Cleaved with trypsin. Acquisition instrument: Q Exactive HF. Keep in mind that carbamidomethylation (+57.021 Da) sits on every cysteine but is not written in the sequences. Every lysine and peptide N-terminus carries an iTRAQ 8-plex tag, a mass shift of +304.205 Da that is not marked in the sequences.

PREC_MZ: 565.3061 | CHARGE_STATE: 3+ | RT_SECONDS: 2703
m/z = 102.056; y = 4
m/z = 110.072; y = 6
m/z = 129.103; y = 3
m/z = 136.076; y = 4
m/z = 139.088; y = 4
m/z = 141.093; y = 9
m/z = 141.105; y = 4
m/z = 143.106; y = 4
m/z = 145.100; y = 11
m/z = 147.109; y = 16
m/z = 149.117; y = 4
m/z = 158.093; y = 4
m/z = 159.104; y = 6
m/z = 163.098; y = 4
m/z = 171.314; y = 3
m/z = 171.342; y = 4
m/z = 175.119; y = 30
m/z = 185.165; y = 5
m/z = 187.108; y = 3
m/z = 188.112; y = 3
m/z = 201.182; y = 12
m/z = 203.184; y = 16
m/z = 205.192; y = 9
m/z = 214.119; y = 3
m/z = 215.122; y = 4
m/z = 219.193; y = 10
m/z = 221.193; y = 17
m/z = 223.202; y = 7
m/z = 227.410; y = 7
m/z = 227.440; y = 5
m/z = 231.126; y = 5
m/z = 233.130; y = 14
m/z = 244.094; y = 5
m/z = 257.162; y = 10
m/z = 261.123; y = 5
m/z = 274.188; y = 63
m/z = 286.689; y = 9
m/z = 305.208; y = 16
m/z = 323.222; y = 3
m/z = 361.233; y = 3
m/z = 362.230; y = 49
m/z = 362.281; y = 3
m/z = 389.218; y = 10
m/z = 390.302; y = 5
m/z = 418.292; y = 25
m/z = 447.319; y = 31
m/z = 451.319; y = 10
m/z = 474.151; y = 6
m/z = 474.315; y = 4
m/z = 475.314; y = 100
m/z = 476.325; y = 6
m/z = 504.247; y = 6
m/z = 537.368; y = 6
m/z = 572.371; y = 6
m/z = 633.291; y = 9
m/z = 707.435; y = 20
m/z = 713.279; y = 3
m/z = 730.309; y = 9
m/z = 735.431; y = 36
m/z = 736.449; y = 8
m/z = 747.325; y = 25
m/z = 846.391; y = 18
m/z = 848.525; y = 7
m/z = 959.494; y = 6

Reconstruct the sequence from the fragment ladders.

Precursor record: m/z 565.3061 | charge 3+ | neutral mass 1692.896 Da.

y ions read from the C-terminal end; the starting point is water plus a proton (19.018):
y1 175.119: +156.101 = R
y2 274.188: +99.069 = V
y3 389.218: +115.030 = D
y4 504.247: +115.029 = D
y5 633.291: +129.044 = E
y6 747.325: +114.034 = N
y7 846.391: +99.066 = V
y8 959.494: +113.103 = L/I
Interval from the last y ion to the full peptide (MH+): 734.41 = a gap (residues unknown)

b ladder, starting at 1.007 for a proton, read from the N-terminus:
b1 362.230: +361.223 = G with the terminal +304.21
b2 475.314: +113.084 = L/I
b3 572.371: +97.057 = P
b4 735.431: +163.060 = Y
b5 848.525: +113.094 = L/I

Result: GLPYLVNEDDVR, 1692.899 Da (calculated). The ladders do not distinguish L from I.

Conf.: 0.99
Fragment ions: b2 (475.314) | y2 (274.188) | b1 (362.230) | b4 (735.431) | a2 (447.319) | y1 (175.119) | y6 (747.325) | a4 (707.435) | y7 (846.391) | internal PY-CO (233.130) | y2-NH3 (257.162) | y3 (389.218) | y6-NH3 (730.309) | y5 (633.291) | b5 (848.525) | y4 (504.247) | y8 (959.494) | b3 (572.371) | internal PY (261.123) | internal NE (244.094) | y1-NH3 (158.093) | imm. E (102.056) | imm. Y (136.076) | internal VN (214.119)